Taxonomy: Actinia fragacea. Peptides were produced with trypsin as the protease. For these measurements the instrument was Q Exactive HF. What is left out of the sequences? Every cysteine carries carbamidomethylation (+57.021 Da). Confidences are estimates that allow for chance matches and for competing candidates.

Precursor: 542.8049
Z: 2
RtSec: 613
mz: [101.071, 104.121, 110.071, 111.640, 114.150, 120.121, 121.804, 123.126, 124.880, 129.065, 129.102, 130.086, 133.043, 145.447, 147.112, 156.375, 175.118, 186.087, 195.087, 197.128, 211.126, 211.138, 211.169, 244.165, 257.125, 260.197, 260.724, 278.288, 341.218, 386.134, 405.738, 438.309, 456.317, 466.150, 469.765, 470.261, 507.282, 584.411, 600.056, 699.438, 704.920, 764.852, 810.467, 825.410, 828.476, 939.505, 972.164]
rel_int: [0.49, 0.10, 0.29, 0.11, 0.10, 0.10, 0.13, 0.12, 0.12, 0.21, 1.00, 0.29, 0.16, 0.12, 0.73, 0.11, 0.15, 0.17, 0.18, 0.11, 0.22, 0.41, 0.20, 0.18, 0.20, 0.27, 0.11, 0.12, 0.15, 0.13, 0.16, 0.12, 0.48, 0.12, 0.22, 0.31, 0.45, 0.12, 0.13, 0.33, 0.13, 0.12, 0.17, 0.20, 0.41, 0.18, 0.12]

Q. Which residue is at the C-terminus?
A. Lysine, K.

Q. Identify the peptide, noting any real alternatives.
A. AGQEDKPVLK
ID confidence: 0.99
Next best: n/a

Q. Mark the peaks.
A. y1 at 147.112, y2 at 260.197, y4 at 456.317, y5 at 584.411, y6 at 699.438, y7 at 828.476, y9^2 at 507.282, b2 at 129.065, b3 at 257.125, b8 at 825.410, y1-H2O at 129.102, y1-NH3 at 130.086, y4-H2O at 438.309, y6-H2O^2 at 341.218, y7-H2O at 810.467, y7-H2O^2 at 405.738, y8-NH3 at 939.505, y8-H2O^2 at 469.765, y8-NH3^2 at 470.261, a2 at 101.071, int. GQ at 186.087, int. PV at 197.128